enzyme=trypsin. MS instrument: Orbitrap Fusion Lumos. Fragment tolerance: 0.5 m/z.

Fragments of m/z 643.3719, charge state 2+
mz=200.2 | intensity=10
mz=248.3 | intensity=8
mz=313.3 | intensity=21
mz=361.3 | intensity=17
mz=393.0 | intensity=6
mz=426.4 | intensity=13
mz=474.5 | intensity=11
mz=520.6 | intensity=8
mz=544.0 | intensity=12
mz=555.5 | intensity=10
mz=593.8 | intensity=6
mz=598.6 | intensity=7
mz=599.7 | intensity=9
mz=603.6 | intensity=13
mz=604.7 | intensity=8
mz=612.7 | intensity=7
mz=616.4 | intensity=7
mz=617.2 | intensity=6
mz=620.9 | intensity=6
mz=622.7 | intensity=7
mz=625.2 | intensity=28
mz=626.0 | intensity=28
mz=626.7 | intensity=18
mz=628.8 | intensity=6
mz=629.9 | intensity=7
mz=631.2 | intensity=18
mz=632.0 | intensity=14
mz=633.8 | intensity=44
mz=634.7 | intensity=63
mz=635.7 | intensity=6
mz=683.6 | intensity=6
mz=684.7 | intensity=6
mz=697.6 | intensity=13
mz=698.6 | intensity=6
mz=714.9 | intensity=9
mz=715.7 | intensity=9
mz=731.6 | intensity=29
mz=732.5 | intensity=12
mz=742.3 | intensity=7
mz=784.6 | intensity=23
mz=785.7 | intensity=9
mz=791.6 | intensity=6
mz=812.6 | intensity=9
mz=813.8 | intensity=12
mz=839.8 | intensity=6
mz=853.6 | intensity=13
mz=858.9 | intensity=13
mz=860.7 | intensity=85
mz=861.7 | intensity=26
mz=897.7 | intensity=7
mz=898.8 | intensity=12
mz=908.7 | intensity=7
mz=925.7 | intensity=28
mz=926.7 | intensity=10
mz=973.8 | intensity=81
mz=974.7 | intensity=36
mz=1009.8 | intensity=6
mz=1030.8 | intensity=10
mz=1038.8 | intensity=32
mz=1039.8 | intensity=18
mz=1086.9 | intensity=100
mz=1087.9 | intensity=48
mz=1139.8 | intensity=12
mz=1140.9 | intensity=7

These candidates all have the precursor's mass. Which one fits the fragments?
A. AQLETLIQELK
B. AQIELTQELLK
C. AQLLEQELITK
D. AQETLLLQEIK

Answer: C (AQLLEQELITK). Match counts for b and y ions: 7 for A, 9 for B, 18 for C and 5 for D.

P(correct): 0.99
Identified fragments: {"y9": 1086.9, "y7": 860.7, "y8": 973.8, "prec-H2O++": 634.7, "y9 13C": 1087.9, "y8 13C": 974.7, "b9": 1038.8, "y6": 731.6, "b8": 925.7, "y7 13C": 861.7, "a7": 784.6, "b3": 313.3, "b9 13C": 1039.8, "y3": 361.3, "b4": 426.4, "y5": 603.6, "y9++": 544.0, "b10": 1139.8, "y6 13C": 732.5, "y4": 474.5, "b5": 555.5, "b8 13C": 926.7, "b2": 200.2, "b7": 812.6, "y2": 248.3, "b8-NH3": 908.7, "a8": 897.7, "b10 13C": 1140.9, "b6": 683.6}